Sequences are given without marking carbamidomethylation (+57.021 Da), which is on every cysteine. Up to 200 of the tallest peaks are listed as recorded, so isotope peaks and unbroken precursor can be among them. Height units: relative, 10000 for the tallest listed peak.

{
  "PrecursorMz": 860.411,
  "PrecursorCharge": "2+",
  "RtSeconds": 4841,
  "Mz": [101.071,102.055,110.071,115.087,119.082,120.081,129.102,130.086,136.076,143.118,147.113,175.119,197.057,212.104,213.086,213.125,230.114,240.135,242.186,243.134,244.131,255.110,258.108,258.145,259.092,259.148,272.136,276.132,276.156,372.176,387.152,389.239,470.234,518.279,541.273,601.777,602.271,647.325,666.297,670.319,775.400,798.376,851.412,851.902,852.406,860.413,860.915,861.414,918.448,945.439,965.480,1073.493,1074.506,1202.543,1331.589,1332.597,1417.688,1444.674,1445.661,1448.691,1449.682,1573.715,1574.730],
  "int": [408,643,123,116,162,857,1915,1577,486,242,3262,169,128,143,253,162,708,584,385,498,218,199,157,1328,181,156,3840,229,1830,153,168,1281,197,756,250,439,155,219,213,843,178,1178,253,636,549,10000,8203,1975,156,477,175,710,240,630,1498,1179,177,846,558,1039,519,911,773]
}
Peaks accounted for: 147.113 (y1 +K); 276.156 (y2 +E); 389.239 (y3 +L); 518.279 (y4 +E); 647.325 (y5 +E); 1448.691 (y12); 272.136 (b2 +RD); 470.234 (b4 +PT); 541.273 (b5 +A); 670.319 (b6 +E); 798.376 (b7 +Q); 945.439 (b8 +F); 1073.493 (b9 +Q); 1202.543 (b10 +E); 601.777 (b10(2+)); 1331.589 (b11 +E); 666.297 (b11(2+)); 1444.674 (b12 +L); 1573.715 (b13 +E); 129.102 (y1-18); 130.086 (y1-17); 258.145 (y2-18); 255.110 (b2-17); 851.412 (p-18(2+)); 851.902 (p-17(2+)); 860.413 (p(2+)); 213.086 (int DP); 230.114 (int EQ-28); 243.134 (int EL); 258.108 (int EQ); 259.092 (int EE); 276.132 (int QF); 372.176 (int EEL); 387.152 (int QEE); 101.071 (Q immonium); 102.055 (E immonium); 120.081 (F immonium); 259.148 (y2-18 isotope); 852.406 (p-17(2+) isotope); 860.915 (p(2+) isotope); 861.414 (p(2+) 2nd isotope); 1332.597 (b11 isotope); 1449.682 (y12 isotope); 1574.730 (b13 isotope)
Possible sequences:
  RDPTAEQFQEELEK (confidence 0.99)
Modified residues: none
Molecular formula: C73H114N20O28
Theoretical neutral mass: 1718.8111 Da
Explained intensity: 92%
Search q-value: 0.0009
Organism: Homo sapiens

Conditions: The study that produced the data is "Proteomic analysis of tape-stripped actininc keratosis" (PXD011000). The sample is from Homo sapiens. Proteins were digested with trypsin. The fragmentation method was HCD, and the measurements were made on Q Exactive.